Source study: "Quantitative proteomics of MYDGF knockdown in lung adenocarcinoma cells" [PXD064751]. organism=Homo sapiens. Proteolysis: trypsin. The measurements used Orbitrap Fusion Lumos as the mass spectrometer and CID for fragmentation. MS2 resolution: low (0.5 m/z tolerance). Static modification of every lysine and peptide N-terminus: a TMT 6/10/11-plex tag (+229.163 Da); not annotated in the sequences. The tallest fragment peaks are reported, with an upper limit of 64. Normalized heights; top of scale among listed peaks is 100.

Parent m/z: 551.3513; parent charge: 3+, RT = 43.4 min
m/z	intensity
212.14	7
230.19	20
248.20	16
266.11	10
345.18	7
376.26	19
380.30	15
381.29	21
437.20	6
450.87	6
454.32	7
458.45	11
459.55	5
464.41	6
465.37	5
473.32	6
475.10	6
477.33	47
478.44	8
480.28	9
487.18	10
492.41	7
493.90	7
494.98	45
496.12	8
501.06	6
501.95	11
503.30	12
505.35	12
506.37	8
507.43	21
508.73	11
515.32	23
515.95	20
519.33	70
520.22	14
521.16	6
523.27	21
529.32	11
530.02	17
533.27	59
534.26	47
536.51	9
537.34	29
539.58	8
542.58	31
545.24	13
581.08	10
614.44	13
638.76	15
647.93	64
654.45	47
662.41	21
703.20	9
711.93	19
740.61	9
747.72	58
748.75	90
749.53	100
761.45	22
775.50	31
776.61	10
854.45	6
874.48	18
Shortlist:
* DFGLLVFVRK - 0.95
PTMs: only the fixed ones
Calculated mass: 1651.0227 Da
Precursor mass error: +5.7 ppm
Source protein: DNA-dependent protein kinase catalytic subunit (PRKDC, P78527)
Neutral mass: 1651.032 Da
Residues the ladder does not order: G3-L4, F7-R9
Matched peaks:
212.14	7	unassigned
230.19	20	unassigned
248.20	16	unassigned
266.11	10	unassigned
345.18	7	b1
376.26	19	y1
380.30	15	unassigned
381.29	21	unassigned
437.20	6	unassigned
450.87	6	unassigned
454.32	7	unassigned
458.45	11	unassigned
459.55	5	unassigned
464.41	6	a2
465.37	5	unassigned
473.32	6	unassigned
475.10	6	unassigned
477.33	47	unassigned
478.44	8	unassigned
480.28	9	unassigned
487.18	10	unassigned
492.41	7	b2
493.90	7	unassigned
494.98	45	unassigned
496.12	8	unassigned
501.06	6	unassigned
501.95	11	unassigned
503.30	12	unassigned
505.35	12	unassigned
506.37	8	unassigned
507.43	21	unassigned
508.73	11	unassigned
515.32	23	y2-NH3
515.95	20	unassigned
519.33	70	unassigned
520.22	14	unassigned
521.16	6	unassigned
523.27	21	unassigned
529.32	11	unassigned
530.02	17	unassigned
533.27	59	unassigned
534.26	47	unassigned
536.51	9	unassigned
537.34	29	unassigned
539.58	8	unassigned
542.58	31	unassigned
545.24	13	unassigned
581.08	10	y8²⁺
614.44	13	y3-NH3
638.76	15	b9²⁺
647.93	64	unassigned
654.45	47	y9²⁺
662.41	21	b4
703.20	9	unassigned
711.93	19	unassigned
740.61	9	unassigned
747.72	58	unassigned
748.75	90	unassigned
749.53	100	unassigned
761.45	22	y4-NH3
775.50	31	b5
776.61	10	b5 M+1
854.45	6	unassigned
874.48	18	b6